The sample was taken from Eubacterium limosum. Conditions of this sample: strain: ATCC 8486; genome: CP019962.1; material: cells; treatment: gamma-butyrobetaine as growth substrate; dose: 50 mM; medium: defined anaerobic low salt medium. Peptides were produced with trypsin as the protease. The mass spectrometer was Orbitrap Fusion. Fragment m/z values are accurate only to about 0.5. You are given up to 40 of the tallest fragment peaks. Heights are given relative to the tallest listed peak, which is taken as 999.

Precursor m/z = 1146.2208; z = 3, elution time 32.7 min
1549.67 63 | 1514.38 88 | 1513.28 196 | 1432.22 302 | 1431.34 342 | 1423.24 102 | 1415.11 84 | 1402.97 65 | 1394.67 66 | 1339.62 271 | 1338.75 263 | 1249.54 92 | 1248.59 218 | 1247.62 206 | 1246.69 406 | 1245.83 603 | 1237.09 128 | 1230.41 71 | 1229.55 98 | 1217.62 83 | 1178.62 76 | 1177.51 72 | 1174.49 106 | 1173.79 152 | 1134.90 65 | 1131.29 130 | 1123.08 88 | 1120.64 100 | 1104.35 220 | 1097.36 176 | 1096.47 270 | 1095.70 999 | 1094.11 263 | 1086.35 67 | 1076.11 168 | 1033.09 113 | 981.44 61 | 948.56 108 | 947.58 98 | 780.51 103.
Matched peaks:
y14(2+)	780.51
y18(2+)	981.44
y20(2+) +PM	1095.70
y22(2+) +GV	1173.79
y24(2+) +GS	1245.83
y25(2+) +W	1338.75
y26(2+) +Q	1402.97
y27(2+) +G	1431.34
b8	947.58
b12-18	1229.55
b12-18 13C	1230.41
Peptide call: LVEAYGQWGSGVPMSDTVSGSYNNSYIIADKK (confidence 90%)
Modifications: none
Formula: C152H230N38O51S
Theoretical neutral mass: 3435.6293 Da
Mass error: +3.3 ppm
Intensity explained: 40%
Bond coverage: 8 of 31
Protein: Dipeptidase (B2M23_18215, A0AAC9W4N5)
Residues: 138-169
Observed mass: 3435.641 Da
Order not fixed by the main ion series: L1-Y5, G9-S10, G11-V12, P13-M14, S15-V18, S19-K32